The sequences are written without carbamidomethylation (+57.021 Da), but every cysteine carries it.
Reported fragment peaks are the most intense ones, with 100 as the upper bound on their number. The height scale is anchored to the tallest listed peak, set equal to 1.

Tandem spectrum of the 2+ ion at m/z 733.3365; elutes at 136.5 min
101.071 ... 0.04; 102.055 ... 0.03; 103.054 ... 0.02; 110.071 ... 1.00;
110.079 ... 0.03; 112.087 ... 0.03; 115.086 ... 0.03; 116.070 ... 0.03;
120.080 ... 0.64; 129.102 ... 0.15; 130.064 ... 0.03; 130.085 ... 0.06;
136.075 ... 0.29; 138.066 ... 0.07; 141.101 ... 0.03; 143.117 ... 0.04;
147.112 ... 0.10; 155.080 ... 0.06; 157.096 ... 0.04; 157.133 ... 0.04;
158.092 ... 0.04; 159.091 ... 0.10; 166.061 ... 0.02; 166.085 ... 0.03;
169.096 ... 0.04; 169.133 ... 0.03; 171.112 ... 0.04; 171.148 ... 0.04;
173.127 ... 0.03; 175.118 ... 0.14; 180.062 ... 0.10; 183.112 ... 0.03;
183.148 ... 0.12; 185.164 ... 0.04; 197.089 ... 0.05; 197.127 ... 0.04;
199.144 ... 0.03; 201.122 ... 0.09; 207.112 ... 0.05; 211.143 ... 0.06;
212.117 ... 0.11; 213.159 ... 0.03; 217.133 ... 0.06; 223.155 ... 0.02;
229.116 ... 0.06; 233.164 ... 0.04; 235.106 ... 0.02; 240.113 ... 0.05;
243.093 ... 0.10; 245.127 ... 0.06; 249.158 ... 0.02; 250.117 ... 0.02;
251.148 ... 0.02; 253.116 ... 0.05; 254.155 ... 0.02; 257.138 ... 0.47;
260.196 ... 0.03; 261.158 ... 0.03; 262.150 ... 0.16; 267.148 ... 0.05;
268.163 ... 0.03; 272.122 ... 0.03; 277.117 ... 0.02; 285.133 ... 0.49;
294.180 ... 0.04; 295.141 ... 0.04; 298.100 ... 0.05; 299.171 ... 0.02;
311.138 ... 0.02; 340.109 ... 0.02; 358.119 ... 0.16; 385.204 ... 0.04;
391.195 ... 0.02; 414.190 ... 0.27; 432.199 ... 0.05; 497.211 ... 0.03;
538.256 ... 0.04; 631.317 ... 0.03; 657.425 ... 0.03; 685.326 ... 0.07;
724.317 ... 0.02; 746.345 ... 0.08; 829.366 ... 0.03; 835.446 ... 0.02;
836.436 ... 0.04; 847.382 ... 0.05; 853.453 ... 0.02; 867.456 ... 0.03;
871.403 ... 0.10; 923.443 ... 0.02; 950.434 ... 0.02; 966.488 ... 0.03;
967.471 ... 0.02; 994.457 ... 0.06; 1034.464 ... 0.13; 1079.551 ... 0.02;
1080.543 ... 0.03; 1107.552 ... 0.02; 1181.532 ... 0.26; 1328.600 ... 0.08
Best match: HFFYWFFESR 99%
PTMs: none
Explained intensity: 58%
Bond coverage: 9 of 9
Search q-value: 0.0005
Measured neutral mass: 1464.658 Da
Matched peaks:
- 102.055: immonium E
- 110.071: immonium H
- 112.087: immonium R-NH3
- 120.080: immonium F
- 136.075: immonium Y
- 158.092: y1-NH3
- 159.091: immonium W
- 175.118: y1
- 257.138: a2
- 262.150: y2
- 267.148: internal-FF-CO
- 277.117: internal-FE
- 285.133: b2
- 295.141: internal-FF
- 311.138: internal-FY
- 391.195: y3
- 414.190: b3-H2O
- 432.199: b3
- 497.211: internal-FYW
- 538.256: y4
- 685.326: y5
- 871.403: y6
- 1034.464: y7
- 1181.532: y8
- 1328.600: y9

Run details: Proteins were subjected to digestion with trypsin. Instrument used: Q Exactive. Fragmentation used: HCD.